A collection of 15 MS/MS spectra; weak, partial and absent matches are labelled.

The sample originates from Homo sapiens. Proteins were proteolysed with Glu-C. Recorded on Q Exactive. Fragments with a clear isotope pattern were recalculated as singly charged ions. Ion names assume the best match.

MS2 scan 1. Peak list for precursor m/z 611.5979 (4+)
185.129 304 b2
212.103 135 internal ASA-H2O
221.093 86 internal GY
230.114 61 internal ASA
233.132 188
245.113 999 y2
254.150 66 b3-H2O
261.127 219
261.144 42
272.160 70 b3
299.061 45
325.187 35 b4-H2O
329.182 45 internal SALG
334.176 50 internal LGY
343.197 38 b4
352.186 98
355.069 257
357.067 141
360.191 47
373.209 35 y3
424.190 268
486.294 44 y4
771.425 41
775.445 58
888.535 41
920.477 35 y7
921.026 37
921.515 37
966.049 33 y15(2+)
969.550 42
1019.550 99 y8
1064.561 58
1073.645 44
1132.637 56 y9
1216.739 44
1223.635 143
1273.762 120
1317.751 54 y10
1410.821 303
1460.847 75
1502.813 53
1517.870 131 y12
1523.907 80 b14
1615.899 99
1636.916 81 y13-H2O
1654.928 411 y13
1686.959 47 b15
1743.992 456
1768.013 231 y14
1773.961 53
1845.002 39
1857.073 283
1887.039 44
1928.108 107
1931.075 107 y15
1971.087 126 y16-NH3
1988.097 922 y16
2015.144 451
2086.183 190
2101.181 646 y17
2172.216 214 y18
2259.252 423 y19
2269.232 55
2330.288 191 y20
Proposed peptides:
#1 IASALGYLHSIK[Carbamidomethyl]IVYRDLKPE [80%]
#2 IASALGYLH[Carbamidomethyl]SIKIVYRDLKPE [10%]

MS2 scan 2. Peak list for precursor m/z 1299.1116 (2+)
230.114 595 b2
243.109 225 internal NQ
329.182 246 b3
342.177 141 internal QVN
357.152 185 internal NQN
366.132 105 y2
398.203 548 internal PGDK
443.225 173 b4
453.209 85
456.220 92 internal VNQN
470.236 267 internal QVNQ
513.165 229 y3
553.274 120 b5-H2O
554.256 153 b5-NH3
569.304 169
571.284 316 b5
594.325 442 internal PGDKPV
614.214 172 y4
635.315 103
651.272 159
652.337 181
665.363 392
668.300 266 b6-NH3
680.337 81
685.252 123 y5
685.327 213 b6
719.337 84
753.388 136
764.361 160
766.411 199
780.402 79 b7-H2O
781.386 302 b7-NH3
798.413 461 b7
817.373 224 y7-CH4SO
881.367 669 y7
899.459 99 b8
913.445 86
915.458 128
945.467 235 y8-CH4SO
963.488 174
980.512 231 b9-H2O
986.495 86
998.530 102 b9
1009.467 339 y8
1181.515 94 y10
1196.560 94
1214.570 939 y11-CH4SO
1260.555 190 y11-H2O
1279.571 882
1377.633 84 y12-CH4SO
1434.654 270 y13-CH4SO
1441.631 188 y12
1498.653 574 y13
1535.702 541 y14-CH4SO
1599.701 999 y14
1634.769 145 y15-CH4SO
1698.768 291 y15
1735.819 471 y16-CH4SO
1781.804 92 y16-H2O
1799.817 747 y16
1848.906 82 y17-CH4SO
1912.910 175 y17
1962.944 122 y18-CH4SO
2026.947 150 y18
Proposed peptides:
#1 TQVNQNITVTGYPGDKPVATM[Oxidation]W[Dioxidation]E [90%]

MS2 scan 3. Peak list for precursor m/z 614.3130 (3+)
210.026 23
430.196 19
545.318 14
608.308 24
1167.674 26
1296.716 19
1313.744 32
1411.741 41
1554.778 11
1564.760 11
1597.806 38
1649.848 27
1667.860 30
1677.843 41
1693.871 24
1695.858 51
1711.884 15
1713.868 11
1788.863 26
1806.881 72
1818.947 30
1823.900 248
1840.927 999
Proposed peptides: no reliable match

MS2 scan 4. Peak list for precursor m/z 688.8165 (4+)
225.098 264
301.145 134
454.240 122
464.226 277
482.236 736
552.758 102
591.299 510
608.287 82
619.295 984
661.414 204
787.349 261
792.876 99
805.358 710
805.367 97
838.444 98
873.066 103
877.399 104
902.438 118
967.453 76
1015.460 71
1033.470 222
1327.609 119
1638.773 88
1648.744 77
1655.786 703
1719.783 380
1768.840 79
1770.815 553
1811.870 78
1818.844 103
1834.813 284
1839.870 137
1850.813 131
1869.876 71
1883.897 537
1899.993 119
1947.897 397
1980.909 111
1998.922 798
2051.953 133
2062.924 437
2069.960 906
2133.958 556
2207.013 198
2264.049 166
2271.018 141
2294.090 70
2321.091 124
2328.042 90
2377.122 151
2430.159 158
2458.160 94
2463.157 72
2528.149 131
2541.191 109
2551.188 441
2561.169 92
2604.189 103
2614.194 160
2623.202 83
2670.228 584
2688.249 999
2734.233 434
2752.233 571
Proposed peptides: unknown

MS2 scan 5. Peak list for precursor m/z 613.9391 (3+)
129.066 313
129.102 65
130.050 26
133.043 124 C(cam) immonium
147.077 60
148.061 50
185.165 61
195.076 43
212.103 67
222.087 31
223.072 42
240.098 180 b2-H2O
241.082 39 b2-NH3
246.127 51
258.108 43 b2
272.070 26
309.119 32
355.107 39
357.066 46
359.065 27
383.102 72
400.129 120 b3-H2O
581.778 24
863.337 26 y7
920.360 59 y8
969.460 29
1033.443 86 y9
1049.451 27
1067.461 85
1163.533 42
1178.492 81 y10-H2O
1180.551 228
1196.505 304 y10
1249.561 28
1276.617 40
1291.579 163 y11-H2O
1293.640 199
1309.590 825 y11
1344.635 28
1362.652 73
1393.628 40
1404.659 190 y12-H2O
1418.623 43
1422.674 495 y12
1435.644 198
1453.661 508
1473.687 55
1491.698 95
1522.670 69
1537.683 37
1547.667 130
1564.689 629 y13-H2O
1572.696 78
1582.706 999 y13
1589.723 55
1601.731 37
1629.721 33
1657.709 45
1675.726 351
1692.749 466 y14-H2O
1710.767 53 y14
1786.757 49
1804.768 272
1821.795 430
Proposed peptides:
#1 EQC[Carbamidomethyl]ILYLGPRYGFGE and a calcium ion in place of two protons (+37.947 Da), position not fixed by the fragments [90%]

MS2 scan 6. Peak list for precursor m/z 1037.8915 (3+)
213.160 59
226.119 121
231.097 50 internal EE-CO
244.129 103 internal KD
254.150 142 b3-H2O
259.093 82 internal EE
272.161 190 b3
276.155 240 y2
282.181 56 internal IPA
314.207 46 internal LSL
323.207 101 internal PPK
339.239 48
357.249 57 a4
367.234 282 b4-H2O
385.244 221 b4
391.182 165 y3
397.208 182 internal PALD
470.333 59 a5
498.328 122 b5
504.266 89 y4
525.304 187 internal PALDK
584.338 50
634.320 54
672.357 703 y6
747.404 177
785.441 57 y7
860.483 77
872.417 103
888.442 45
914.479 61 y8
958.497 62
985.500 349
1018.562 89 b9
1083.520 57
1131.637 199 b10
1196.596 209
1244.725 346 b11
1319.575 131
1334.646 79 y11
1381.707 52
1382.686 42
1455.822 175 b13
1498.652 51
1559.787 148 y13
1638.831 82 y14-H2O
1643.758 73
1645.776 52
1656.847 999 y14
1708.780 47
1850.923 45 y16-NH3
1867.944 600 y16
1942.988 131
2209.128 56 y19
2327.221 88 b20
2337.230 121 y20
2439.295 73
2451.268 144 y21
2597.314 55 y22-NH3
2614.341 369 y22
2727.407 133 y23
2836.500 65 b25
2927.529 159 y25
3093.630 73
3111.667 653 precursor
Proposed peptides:
#1 ALSLIYNKDLLPNPPKTW[Trp->Kynurenin]EEIPALDKE [85%]

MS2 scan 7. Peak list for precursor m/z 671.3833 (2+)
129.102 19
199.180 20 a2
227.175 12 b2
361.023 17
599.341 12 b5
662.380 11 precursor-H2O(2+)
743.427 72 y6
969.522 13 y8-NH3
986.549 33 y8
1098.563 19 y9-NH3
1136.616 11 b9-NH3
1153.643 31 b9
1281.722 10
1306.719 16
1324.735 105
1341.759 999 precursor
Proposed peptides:
#1 LLEKDRQNRLG [90%]

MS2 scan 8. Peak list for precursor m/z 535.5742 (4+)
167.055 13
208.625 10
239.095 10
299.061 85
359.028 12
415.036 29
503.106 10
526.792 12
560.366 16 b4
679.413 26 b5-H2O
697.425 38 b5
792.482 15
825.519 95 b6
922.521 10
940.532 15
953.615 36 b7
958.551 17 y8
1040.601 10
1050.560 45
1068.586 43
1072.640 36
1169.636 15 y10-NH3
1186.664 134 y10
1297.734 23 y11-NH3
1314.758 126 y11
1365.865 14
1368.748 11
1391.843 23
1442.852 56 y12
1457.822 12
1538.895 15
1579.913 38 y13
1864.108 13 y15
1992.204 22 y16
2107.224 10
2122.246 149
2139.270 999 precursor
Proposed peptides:
#1 FKRKHKKDISQNKRAVR [90%]

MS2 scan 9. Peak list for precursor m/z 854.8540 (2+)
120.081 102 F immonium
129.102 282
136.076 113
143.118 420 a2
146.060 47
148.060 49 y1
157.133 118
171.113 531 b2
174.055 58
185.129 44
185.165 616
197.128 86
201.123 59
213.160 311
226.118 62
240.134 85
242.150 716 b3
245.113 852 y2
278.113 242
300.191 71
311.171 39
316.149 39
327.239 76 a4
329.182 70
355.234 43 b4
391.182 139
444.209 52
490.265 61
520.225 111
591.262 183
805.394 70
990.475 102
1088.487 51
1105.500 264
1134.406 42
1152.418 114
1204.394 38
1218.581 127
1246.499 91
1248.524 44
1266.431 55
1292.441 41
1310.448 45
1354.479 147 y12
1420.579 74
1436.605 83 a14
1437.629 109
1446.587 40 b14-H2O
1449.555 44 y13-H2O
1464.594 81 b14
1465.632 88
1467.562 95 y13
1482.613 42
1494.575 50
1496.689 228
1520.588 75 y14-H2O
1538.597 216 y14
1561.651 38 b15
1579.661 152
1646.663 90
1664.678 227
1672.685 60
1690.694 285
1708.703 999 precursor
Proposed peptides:
#1 GIAISDTTTTFC[Carbamidomethyl]GTPE, carrying a calcium ion in place of two protons (+37.947 Da) at an undetermined site [40%]

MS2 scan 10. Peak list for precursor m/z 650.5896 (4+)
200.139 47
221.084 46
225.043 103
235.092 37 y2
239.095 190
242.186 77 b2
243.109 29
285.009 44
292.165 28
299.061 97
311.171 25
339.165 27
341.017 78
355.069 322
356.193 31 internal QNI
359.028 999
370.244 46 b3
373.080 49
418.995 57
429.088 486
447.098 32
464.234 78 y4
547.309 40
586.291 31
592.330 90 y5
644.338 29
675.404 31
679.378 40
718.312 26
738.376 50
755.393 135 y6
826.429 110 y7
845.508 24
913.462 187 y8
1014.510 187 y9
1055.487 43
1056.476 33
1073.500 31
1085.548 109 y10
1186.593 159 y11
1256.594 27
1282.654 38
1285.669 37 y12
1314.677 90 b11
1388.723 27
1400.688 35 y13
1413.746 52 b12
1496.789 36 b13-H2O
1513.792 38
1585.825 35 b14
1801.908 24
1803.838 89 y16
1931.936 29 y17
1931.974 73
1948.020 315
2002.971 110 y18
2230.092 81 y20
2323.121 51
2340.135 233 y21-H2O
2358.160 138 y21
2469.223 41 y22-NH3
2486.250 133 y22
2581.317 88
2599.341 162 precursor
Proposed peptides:
#1 LKQNIAKGW[Dioxidation]QDVTATSAYKKTSE [85%]

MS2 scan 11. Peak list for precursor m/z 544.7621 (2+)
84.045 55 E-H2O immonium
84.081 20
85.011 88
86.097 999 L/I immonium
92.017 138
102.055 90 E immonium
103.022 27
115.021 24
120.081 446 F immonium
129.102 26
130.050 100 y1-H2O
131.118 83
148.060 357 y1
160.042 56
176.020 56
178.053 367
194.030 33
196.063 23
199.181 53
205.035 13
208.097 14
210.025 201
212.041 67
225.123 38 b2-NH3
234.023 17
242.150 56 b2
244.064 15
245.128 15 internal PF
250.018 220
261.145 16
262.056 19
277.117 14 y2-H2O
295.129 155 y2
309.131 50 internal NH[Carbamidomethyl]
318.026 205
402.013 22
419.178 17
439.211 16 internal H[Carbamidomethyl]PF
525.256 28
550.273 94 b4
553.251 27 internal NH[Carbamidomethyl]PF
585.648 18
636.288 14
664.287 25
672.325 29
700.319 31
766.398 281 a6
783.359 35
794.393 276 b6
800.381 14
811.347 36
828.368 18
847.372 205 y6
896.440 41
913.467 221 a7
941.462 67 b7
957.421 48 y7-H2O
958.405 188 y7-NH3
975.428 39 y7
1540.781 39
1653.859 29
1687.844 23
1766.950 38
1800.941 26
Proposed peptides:
#1 IQNH[Carbamidomethyl]PFFE [75%]

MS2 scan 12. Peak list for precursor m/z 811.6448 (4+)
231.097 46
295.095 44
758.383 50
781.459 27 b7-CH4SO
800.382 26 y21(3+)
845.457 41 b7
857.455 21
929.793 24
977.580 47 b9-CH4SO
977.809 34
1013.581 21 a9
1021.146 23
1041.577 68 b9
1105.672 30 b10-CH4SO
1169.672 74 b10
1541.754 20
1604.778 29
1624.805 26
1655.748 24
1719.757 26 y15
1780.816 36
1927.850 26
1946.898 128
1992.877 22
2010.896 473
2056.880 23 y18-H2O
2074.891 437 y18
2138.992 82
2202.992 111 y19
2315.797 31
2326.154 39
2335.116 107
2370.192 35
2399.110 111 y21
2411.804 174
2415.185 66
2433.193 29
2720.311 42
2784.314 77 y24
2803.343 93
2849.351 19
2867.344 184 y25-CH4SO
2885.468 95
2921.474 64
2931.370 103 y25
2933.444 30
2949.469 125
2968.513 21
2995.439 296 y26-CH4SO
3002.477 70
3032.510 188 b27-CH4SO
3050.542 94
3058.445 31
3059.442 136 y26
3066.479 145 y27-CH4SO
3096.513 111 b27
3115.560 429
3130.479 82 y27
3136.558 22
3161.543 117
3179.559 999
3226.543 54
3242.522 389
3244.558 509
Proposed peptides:
#1 LAKM[Oxidation]KQEPVKPEEGRDM[Dioxidation]ANRIGAFGYME [20%]
#2 LAKM[Oxidation]KQEPVKPEEGRDMANRIGAFGYM[Dioxidation]E [15%]

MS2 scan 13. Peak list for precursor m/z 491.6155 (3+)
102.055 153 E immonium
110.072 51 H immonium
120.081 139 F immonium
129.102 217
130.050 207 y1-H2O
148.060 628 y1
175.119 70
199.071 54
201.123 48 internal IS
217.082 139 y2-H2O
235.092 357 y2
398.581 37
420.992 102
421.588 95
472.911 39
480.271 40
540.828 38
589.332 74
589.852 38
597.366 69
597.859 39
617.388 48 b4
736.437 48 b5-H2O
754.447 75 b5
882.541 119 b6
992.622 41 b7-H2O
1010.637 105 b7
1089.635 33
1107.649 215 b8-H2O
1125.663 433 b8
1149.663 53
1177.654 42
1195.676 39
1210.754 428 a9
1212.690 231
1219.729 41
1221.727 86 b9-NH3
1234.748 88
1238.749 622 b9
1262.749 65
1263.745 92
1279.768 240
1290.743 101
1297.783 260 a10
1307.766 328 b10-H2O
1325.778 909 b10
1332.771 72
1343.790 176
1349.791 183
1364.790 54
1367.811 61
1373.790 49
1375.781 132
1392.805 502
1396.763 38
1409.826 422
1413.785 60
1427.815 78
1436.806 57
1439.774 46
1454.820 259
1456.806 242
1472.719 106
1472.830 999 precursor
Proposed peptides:
#1 FK[Carbamidomethyl]RKHKKDISE [35%]
#2 FKRK[Carbamidomethyl]HKKDISE [30%]

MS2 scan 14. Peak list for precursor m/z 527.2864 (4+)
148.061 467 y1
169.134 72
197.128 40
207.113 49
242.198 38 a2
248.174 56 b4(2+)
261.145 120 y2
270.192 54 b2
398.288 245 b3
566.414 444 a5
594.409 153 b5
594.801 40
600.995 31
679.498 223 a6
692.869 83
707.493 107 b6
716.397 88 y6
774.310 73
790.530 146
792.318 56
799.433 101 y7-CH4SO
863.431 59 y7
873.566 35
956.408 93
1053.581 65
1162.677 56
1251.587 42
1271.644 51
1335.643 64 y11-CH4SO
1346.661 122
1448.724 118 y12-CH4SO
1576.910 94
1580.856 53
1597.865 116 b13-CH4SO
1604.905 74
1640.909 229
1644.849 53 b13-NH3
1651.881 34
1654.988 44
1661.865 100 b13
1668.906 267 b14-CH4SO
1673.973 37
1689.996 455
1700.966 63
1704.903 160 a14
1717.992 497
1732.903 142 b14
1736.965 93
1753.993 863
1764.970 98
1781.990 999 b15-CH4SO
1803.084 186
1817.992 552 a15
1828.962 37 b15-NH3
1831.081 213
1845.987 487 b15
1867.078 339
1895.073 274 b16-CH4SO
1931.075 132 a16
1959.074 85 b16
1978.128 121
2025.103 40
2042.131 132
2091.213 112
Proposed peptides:
#1 RIKPVLMM[Dioxidation]NKM[Oxidation]DRALLE [85%]

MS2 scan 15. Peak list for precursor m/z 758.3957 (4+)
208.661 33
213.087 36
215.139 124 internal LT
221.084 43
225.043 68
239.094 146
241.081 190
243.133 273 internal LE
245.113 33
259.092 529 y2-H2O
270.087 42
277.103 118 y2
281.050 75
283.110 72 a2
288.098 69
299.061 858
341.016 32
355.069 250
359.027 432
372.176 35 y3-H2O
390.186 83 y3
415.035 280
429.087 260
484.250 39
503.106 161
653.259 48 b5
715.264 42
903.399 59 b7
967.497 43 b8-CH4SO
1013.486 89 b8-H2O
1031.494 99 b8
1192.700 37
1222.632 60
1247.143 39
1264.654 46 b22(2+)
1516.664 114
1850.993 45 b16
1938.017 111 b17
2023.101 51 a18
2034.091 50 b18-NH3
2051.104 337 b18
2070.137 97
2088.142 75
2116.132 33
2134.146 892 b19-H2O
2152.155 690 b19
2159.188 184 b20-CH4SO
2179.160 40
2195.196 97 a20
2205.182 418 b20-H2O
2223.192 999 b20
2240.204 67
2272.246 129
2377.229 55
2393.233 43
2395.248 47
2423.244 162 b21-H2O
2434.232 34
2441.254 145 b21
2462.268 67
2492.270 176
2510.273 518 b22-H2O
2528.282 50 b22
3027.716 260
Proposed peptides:
#1 M[Oxidation]YDNILHKPLSLRPGVSLTAW[Dioxidation]SILEE [35%]